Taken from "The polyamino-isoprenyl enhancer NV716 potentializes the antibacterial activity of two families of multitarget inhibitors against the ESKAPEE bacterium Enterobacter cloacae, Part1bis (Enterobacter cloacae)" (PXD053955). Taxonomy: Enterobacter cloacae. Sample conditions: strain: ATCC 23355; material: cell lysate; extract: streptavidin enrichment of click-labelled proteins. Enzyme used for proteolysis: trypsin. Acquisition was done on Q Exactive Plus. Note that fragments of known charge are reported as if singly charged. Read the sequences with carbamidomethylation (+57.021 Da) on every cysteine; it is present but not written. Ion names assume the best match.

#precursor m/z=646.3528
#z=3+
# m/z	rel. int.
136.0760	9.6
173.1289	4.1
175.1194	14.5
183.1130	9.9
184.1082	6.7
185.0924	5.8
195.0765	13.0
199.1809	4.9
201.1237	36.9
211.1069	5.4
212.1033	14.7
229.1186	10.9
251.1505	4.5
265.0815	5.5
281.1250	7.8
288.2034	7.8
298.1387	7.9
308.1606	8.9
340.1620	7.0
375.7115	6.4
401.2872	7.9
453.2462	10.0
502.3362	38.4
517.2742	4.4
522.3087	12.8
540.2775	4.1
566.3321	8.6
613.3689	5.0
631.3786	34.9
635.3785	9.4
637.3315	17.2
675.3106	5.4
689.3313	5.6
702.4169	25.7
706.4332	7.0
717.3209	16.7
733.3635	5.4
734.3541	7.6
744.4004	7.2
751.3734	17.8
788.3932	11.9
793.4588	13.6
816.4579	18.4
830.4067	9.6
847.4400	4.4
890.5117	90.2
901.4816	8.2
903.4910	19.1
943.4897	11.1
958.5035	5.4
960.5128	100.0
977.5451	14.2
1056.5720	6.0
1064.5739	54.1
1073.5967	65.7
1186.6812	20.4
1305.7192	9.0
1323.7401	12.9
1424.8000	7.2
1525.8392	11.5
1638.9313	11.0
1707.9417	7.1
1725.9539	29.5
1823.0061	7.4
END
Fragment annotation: 175.12 [y1 +R]; 288.20 [y2 +L]; 401.29 [y3 +I]; 502.34 [y4 +T]; 631.38 [y5 +E]; 702.42 [y6 +A]; 816.46 [y7 +N]; 903.49 [y8 +S]; 960.51 [y9 +G]; 1073.60 [y10 +L]; 1186.68 [y11 +L]; 1323.74 [y12 +H]; 1424.80 [y13 +T]; 1525.84 [y14 +T]; 1638.93 [y15 +I]; 1725.95 [y16 +S]; 1823.01 [y17 +P]; 212.10 [b2 +NP]; 751.37 [b7]; 977.55 [b9 +LL]; 613.37 [y5-H2O]; 943.49 [y9-NH3]; 1056.57 [y10-NH3]; 1305.72 [y12-H2O]; 1707.94 [y16-H2O]; 195.08 [b2-NH3]; 281.13 [b3-H2O]; 733.36 [b7-H2O]; 734.35 [b7-NH3]; 847.44 [b8-NH3]; 184.11 [a2]; 173.13 [internal SI-CO]; 183.11 [internal SI-H2O]; 185.09 [internal PS]; 201.12 [internal SI]; 251.15 [internal HL]; 340.16 [internal TTH]; 453.25 [internal ITTH]; 637.33 [internal PSITTH]
Best match: NPSITTHLLGSNAETILR (prob. 0.99)
PTMs: none
Calculated monoisotopic mass: 1936.0378 Da
Precursor error: -0.6 ppm
Intensity explained: 66%
Bonds covered: 17 of 17
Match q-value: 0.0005
Precursor neutral mass: 1936.037 Da
Order not shown by the fragments: none